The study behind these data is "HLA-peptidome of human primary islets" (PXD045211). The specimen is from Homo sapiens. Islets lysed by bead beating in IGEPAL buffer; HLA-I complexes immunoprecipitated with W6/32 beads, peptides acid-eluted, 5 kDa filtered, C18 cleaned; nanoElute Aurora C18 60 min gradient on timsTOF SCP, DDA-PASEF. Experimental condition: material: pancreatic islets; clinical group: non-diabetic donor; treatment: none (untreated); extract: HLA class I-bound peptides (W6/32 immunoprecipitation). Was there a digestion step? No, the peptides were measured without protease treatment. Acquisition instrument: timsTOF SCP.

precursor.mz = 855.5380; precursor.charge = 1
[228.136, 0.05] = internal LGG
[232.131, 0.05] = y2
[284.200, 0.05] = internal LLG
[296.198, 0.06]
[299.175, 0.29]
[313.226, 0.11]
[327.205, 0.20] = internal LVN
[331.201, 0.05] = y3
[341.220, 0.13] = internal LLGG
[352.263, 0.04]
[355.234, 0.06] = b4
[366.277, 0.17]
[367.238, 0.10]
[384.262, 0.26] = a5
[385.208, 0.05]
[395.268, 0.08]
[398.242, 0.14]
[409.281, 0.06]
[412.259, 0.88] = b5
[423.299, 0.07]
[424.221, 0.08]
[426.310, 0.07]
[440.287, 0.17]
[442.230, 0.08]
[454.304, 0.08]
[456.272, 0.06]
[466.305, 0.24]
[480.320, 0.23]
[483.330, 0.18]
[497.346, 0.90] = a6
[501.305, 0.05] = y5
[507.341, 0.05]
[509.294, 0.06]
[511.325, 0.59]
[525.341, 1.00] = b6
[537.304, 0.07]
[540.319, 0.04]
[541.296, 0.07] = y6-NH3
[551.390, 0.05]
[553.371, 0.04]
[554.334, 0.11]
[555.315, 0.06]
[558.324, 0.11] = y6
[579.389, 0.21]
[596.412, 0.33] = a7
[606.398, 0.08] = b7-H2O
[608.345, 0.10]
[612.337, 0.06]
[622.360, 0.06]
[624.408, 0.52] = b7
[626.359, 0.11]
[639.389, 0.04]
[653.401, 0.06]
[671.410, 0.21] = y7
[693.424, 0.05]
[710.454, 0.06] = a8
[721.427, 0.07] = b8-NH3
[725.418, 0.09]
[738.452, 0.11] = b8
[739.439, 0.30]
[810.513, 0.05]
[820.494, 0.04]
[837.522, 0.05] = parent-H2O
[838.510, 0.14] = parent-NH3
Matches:
1. ALLGGLVNV | 98%
Modifications: none | Mass error: +9.6 ppm | Explained intensity: 54% | Bonds covered: 7 of 8 | Protein: Progestin and adipoQ receptor family member 4 (PAQR4, Q8N4S7) | Location: 213-221 | Stretches of unproven order: A1-L2